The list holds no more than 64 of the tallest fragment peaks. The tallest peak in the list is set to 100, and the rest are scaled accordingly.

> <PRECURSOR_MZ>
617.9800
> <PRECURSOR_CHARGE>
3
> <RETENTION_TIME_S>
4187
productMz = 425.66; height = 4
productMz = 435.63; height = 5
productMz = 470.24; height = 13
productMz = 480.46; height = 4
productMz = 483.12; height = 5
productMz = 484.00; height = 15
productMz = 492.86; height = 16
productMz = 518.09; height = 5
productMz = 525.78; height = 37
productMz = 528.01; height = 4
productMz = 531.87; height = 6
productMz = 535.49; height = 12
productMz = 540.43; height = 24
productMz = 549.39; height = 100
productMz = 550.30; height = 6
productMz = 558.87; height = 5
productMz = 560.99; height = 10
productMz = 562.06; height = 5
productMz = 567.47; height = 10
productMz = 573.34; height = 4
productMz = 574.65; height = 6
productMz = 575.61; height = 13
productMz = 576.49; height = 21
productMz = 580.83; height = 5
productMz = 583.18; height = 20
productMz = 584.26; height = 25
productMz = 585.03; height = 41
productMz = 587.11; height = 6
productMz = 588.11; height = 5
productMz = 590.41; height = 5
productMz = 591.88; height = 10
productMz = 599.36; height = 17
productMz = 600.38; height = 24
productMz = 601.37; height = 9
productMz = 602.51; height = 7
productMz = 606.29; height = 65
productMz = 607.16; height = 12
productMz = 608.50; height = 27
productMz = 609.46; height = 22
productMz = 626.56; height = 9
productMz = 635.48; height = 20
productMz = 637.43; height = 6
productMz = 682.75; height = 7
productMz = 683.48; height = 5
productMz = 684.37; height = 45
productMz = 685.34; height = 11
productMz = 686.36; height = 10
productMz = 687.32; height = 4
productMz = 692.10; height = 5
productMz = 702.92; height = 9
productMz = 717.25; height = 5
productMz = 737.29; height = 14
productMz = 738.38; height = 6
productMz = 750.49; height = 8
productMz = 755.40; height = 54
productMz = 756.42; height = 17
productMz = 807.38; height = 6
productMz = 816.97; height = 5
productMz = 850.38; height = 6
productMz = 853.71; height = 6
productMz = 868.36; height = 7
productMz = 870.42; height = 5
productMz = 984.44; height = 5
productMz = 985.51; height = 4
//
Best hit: ALREESPSNLATLC(+57.02)YK
Est. probability: 99%
PTMs: carbamidomethylation on C14
Chemical formula: C79H130N22O27S
Monoisotopic mass: 1850.9196 Da
Share of listed intensity explained: 44%
Backbone bonds with an ion: 8 of 15
Order taken from the database: A1-E5, S6-P7, C14-K16
Fragment annotation: 470.24 = y3 | 484.00 = b9-H2O++ | 492.86 = b9++ | 535.49 = y9++ | 540.43 = b10-H2O++ | 549.39 = b10++ | 583.18 = y4 | 585.03 = b11++ | 599.36 = b5 | 635.48 = b12++ | 684.37 = y5 | 685.34 = y5 iso1 | 755.40 = y6 | 870.42 = b8 | 984.44 = b9

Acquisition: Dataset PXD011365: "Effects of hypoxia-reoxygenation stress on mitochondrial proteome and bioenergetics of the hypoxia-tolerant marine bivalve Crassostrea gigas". The sample was prepared from Magallana gigas. Sample conditions: material: gill mitochondria; extract: phosphoprotein-enriched mitochondrial proteins. Proteins were cut into peptides with trypsin. These are CID spectra. Fragment masses are of low resolution, good to about 0.5 m/z.